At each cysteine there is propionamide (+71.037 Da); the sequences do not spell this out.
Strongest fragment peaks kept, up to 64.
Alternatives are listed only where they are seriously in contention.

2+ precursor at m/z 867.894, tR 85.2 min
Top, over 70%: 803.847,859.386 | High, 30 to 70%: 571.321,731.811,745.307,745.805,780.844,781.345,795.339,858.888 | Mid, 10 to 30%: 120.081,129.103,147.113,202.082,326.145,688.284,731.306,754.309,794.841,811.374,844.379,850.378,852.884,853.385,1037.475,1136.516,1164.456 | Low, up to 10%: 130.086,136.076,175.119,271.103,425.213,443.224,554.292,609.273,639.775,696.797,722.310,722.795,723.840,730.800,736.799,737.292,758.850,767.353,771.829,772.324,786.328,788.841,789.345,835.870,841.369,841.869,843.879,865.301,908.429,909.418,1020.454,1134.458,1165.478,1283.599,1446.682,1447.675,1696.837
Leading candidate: NSSYFVEWIPNNVK and a calcium ion in place of two protons (+37.947 Da), position not fixed by the fragments (fairly high, 90%)
Peak annotations: imm F 120.081 | y1-H2O 129.103 | y1-NH3 130.086 | imm Y 136.076 | y1 147.113 | b2 202.082 | b3-H2O 271.103 | int PNN 326.145 | int PNNV 425.213 | y5-NH3 554.292 | y5 571.321 | y11++ 723.840 | y12-NH3++ 758.850 | y12++ 767.353 | p-H2O++ 858.888 | p-NH3++ 859.386 | b7 865.301 | y8-NH3 1020.454 | y8 1037.475 | b9 1164.456 | y10 1283.599 | y11 1446.682 | y11 M+1 1447.675

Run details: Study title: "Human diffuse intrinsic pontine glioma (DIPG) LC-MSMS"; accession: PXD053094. The sample comes from Homo sapiens. Sample details: material: anti-Flag immunoprecipitate from whole-cell lysate; extract: Flag affinity pull-down, SDS-PAGE gel bands. The protein sample was treated with trypsin for digestion. Data were collected with HCD fragmentation on Q Exactive HF.